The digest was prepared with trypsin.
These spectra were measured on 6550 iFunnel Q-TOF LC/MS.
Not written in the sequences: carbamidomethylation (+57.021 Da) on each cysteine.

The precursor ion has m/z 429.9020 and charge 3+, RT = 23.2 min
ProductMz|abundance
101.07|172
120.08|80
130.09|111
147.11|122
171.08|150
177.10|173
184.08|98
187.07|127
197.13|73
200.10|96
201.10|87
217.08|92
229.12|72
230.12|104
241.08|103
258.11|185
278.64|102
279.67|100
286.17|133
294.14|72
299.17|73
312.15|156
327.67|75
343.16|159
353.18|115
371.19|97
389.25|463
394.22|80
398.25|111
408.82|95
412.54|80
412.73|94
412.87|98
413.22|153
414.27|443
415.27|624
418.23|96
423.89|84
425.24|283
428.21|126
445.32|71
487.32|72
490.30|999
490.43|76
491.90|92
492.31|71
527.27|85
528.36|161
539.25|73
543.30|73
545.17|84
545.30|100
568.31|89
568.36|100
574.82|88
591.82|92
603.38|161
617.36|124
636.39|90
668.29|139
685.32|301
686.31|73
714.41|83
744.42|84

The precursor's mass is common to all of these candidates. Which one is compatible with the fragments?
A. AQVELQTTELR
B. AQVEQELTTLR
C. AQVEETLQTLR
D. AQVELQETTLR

Best fit: B
b and y ions matched in the spectrum: 3 for A, 7 for B, 4 for C and 5 for D.

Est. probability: 99%
Ions assigned:
| m/z | ion |
|---|---|
| 490.30 | y4 |
| 389.25 | y3 |
| 685.32 | b6 |
| 101.07 | immonium Q |
| 603.38 | y5 |
| 668.29 | b6-NH3 |
| 428.21 | b4 |
| 200.10 | b2 |
| 714.41 | y6-H2O |
| 299.17 | b3 |
| 539.25 | b5-NH3 |